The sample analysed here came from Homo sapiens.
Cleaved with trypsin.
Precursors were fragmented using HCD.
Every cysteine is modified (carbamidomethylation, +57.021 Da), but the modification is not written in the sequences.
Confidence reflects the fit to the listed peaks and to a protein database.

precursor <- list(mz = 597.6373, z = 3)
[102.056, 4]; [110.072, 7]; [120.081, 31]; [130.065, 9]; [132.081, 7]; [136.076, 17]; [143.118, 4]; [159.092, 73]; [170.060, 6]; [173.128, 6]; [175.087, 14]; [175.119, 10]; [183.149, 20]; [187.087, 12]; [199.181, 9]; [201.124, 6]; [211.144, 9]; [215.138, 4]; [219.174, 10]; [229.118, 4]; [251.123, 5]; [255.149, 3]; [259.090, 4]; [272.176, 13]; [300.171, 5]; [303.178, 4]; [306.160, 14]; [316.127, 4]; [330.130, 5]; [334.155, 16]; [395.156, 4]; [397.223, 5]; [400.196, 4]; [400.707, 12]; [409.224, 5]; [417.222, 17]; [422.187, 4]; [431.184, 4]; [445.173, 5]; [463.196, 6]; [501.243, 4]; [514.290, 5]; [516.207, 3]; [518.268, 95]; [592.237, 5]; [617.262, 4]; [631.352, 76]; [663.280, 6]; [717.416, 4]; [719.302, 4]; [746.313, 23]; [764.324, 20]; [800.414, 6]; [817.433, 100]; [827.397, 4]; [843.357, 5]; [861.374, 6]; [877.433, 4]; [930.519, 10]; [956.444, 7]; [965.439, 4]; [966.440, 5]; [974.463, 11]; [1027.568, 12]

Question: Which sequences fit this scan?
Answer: FWEEATPIWITNQR
Estimated confidence: 99%

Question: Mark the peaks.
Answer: 175.119: y1 | 303.178: y2 | 417.222: y3 | 518.268: y4 | 631.352: y5 | 817.433: y6 | 409.224: y6++ | 930.519: y7 | 1027.568: y8 | 514.290: y8++ | 334.155: b2 | 463.196: b3 | 592.237: b4 | 663.280: b5 | 764.324: b6 | 861.374: b7 | 974.463: b8 | 400.196: y3-NH3 | 501.243: y4-NH3 | 251.123: y4-NH3++ | 800.414: y6-NH3 | 400.707: y6-NH3++ | 746.313: b6-H2O | 843.357: b7-H2O | 956.444: b8-H2O | 306.160: a2 | 183.149: int(PI-CO) | 211.144: int(PI) | 215.138: int(IT) | 272.176: int(IW-CO) | 300.171: int(IW) | 316.127: int(WE) | 330.130: int(EEA) | 397.223: int(PIW) | 445.173: int(WEE) | 516.207: int(WEEA) | 102.056: E immonium | 120.081: F immonium | 159.092: W immonium

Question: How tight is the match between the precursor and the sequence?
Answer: m/z calculated: 597.6335. Resulting error: +6.3 ppm.

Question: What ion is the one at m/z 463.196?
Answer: mz=463.196; ion=b3; description=the first 3 residues (FWE), charge 1+